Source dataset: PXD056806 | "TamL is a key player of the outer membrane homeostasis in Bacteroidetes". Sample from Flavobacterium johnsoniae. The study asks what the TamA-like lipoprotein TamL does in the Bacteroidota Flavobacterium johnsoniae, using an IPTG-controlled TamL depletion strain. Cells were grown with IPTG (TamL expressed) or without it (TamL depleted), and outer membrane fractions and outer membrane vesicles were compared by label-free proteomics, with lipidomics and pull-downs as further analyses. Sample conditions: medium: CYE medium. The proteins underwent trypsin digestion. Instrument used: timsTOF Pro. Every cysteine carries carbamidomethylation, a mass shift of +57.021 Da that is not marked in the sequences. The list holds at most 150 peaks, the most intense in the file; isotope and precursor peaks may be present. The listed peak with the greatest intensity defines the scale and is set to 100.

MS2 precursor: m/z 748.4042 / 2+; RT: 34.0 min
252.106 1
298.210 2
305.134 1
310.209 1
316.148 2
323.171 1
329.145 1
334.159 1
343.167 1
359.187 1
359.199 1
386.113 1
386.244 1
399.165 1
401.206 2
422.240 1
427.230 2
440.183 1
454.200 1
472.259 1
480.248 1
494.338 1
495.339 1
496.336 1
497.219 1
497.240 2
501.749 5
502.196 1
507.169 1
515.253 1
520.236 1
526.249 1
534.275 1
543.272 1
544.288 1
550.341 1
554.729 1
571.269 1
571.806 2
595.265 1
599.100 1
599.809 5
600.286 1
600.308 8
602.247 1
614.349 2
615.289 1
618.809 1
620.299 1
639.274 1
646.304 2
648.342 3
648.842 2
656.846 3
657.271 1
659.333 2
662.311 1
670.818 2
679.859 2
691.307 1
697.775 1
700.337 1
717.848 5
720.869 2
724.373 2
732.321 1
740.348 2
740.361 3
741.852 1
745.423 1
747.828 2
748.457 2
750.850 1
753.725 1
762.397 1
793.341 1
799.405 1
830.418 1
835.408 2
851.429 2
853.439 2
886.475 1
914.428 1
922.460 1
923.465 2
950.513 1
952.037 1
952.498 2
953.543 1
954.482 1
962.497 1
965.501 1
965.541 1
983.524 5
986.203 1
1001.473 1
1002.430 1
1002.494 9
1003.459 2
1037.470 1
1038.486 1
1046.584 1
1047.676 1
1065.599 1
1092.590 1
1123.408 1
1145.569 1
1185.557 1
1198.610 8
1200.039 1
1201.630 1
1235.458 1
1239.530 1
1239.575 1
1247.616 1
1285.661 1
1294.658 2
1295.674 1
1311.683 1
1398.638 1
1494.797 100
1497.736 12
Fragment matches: y8 = 1002.494, y10 = 1198.610, y8^2 = 501.749, y10^2 = 599.809, b3 = 298.210, y11-NH3 = 1294.658, y11 = 1311.683, b5 = 494.338, b5+i = 495.339, b10-H2O = 1046.584
Candidate sequences:
1) AIIPVPSKEEQER (0.80)
2) something unlisted (0.20)
Neutral mass: 1494.794 Da
Probably mixed in: TVDNLVSTDKQFK, charge 2, m/z 747.89; its peaks: y3 = 422.240, y4 = 550.341, y7 = 853.439, y9 = 1065.599